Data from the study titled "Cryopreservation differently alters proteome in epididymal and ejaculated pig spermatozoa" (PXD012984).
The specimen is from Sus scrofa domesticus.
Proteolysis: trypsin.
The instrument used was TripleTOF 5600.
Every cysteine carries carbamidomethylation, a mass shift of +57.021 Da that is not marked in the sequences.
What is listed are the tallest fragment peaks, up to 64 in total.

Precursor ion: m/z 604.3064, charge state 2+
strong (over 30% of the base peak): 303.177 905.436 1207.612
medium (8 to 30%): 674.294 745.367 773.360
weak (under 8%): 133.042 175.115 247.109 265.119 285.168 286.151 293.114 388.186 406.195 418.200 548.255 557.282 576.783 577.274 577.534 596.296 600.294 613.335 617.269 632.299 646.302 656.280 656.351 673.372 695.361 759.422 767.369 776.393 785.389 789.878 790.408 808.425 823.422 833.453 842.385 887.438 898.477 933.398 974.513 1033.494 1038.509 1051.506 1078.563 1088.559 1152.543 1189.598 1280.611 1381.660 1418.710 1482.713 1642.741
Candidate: EYLEVRDQR
Est. probability: 99%
Modified residues: none | Chemical formula: C51H82N16O18 | Calculated mass: 1206.5993 Da | Precursor mass error: -0.9 ppm | Share of listed intensity explained: 65% | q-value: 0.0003 | Measured neutral mass: 1206.598 Da | Stretches of unproven order: V5-R6
Labelled peaks: 303.177 -> y2+ +QR, 418.200 -> y3+ +D, 673.372 -> y5+ +VR, 1078.563 -> y8+ +YLE, 293.114 -> b2+ +EY, 406.195 -> b3+ +L, 790.408 -> b6+ +EVR, 905.436 -> b7+ +D, 1033.494 -> b8+ +Q, 285.168 -> y2-H2O+, 286.151 -> y2-NH3+, 557.282 -> y4-NH3+, 656.351 -> y5-NH3+, 785.389 -> y6-NH3+, 898.477 -> y7-NH3+, 388.186 -> b3-H2O+, 265.119 -> a2+, 1207.612 -> p+